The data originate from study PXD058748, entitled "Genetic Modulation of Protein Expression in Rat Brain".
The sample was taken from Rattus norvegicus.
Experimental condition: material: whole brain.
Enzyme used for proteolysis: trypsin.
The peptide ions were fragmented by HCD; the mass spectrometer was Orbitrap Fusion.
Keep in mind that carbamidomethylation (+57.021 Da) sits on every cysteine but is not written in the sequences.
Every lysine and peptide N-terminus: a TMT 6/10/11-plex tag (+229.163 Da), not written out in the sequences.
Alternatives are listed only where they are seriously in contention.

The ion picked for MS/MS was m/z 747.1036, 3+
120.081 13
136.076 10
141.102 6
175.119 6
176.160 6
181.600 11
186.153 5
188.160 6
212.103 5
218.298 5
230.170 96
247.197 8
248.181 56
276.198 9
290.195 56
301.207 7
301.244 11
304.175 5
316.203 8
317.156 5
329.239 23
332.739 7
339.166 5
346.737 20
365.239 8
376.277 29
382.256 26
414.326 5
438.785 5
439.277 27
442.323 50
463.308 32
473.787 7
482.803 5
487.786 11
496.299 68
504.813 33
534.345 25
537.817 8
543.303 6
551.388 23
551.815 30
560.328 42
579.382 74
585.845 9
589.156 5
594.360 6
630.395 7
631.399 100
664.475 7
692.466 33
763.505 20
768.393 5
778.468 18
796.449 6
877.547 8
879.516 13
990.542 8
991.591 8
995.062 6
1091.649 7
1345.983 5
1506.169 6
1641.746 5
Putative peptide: VLHLANNQLQTFPASK (high)
Formula: C96[13C]8H169N25[15N]2O27
Theoretical neutral mass: 2238.2890 Da
Precursor mass error: -0.0 ppm
Intensity explained: 75%
Bond coverage: 14 of 15
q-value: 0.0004
Organism: Rattus norvegicus
Order not fixed by the main ion series: L9-Q10
Peak annotations:
y4 631.40
tag ion 230.17
b3 579.38
b7^2+ 496.30
b3^2+ 290.20
b2 442.32
b8^2+ 560.33
b4 692.47
y2 463.31
b8-NH3^2+ 551.82
y1 376.28
b6^2+ 439.28
b5^2+ 382.26
y3 534.35
a3 551.39
b1 329.24
b5 763.51
b4^2+ 346.74
y5 778.47
y6 879.52
imm(F) 120.08
b7-NH3^2+ 487.79
a1 301.24
b6 877.55
y7-NH3 990.54
y4^2+ 316.20
b7 991.59
a4 664.48
b12-NH3^2+ 796.45
a2 414.33